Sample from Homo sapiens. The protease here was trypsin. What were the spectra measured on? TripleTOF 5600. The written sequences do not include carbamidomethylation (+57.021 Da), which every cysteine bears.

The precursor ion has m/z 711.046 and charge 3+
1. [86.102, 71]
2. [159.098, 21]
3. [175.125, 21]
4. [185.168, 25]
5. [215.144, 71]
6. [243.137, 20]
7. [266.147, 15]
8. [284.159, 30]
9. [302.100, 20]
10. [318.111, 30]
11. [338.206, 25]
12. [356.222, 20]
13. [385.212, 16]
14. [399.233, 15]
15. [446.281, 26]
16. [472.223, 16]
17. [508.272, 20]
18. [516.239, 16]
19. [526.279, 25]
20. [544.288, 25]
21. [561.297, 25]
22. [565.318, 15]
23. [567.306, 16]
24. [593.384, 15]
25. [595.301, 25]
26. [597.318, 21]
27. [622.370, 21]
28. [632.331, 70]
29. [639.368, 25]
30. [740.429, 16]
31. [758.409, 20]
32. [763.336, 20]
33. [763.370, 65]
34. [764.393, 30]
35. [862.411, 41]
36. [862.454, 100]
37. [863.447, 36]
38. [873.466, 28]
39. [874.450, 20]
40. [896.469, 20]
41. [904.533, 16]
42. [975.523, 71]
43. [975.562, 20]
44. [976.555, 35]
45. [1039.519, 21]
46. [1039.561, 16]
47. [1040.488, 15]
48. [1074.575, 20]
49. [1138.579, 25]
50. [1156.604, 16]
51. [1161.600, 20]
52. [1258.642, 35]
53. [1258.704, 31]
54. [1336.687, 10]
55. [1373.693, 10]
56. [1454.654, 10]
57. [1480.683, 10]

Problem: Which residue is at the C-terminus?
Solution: That is lysine (K).

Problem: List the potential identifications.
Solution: ELLSTITDPSVIVMADWLK
Confidence: confident

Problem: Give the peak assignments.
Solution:
y3	446.281
y4	561.297
y5	632.331
y6	763.370
y7	862.454
y8	975.523
y11	1258.704
y12	1373.693
b2	243.137
b3	356.222
b5	544.288
b8	873.466
b11	1156.604
b3-H2O	338.206
b5-H2O	526.279
b6-H2O	639.368
b7-H2O	740.429
b10-H2O	1039.519
b11-H2O	1138.579
int(PSV-H2O)	266.147
int(PSV)	284.159
int(MAD)	318.111